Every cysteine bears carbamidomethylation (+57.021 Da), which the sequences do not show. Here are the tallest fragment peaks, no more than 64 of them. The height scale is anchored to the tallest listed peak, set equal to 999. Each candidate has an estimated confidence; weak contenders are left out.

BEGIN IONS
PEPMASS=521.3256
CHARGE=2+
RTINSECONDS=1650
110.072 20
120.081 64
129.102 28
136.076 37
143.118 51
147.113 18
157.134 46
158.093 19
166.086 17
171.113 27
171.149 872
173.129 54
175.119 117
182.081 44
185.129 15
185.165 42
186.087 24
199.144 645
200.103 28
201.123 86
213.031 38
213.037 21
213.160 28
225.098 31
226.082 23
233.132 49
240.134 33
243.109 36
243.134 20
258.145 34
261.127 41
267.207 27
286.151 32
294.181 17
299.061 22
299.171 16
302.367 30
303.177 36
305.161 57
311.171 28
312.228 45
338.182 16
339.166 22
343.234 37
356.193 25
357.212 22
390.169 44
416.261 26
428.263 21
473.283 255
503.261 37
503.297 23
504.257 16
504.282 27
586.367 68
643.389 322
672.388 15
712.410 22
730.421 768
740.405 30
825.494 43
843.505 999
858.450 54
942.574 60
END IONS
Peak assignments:
175.12 y1 +R
303.18 y2 +Q
416.26 y3 +I
473.28 y4 +G
586.37 y5 +I
643.39 y6 +G
730.42 y7 +S
843.51 y8 +L
942.57 y9 +V
199.14 b2 +VV
312.23 b3 +L
158.09 y1-NH3
286.15 y2-NH3
712.41 y7-H2O
825.49 y8-H2O
171.15 a2
143.12 int(GI-CO)
171.11 int(GI)
173.13 int(LS-CO)
185.17 int(VL-CO)
201.12 int(LS)
213.16 int(VL)
240.13 int(LSG-H2O)
258.15 int(LSG)
299.17 int(GIQ)
357.21 int(VLSG)
First choice: VVLSGIGIQR
Chance of being right: 99%
Intensity explained: 80%
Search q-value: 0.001

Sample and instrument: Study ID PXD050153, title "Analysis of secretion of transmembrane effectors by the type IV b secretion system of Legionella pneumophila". Taxon: Legionella pneumophila. The peptides come from proteins digested with trypsin. Measured on Q Exactive (HCD).